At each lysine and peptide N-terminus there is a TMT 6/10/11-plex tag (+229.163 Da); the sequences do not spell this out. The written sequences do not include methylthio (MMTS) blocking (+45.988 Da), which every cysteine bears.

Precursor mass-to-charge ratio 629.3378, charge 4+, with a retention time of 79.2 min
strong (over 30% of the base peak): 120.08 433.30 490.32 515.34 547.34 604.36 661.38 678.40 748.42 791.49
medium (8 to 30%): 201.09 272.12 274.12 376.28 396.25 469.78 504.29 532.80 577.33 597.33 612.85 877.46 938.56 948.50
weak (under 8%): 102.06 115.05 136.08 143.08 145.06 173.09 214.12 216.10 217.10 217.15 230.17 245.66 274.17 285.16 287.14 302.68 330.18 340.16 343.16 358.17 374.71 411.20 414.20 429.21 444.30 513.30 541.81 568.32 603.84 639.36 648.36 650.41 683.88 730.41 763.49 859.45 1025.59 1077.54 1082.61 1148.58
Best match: TLAYLFSGAAAAAEAESGGGGGK
Conf.: 99%
Molecular formula: C105[13C]8H178N26[15N]2O36
Calculated mass: 2513.3168 Da
Backbone bonds with an ion: 18 of 22
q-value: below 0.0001
Measured neutral mass: 2513.322 Da
Fragment ions: 102.06 -> Imm-E, 115.05 -> int(GG), 120.08 -> Imm-F, 136.08 -> Imm-Y, 143.08 -> int(AA), 145.06 -> int(SG), 173.09 -> int(AE-CO), 201.09 -> int(AE), 214.12 -> int(AAA), 216.10 -> int(SGA), 217.15 -> y2 2+, 230.17 -> whole tag, 245.66 -> y3 2+, 272.12 -> int(AAE), 274.17 -> y4 2+, 285.16 -> int(AAAA), 287.14 -> int(SGAA), 302.68 -> y5 2+, 343.16 -> int(AAAE), 374.71 -> y7 2+, 376.28 -> y1, 433.30 -> y2, 444.30 -> b2, 490.32 -> y3, 515.34 -> b3, 547.34 -> y4, 604.36 -> y5, 650.41 -> a4, 661.38 -> y6, 678.40 -> b4, 730.41 -> y7-H2O, 748.42 -> y7, 763.49 -> a5, 791.49 -> b5, 859.45 -> y8-H2O, 877.46 -> y8, 938.56 -> b6, 948.50 -> y9, 1025.59 -> b7, 1077.54 -> y10, 1082.61 -> b8, 1148.58 -> y11

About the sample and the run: Species: Mus musculus. Conditions of this sample: strain: C57BL/6J; material: quadriceps muscle; extract: TiO2 phosphopeptide enrichment (acetyl-lysine flow-through); sex: male; mixed groups: young, aged, aged + Corylin, pooled reference. Proteins were cut into peptides with trypsin. Spectra were acquired on Orbitrap Fusion Lumos.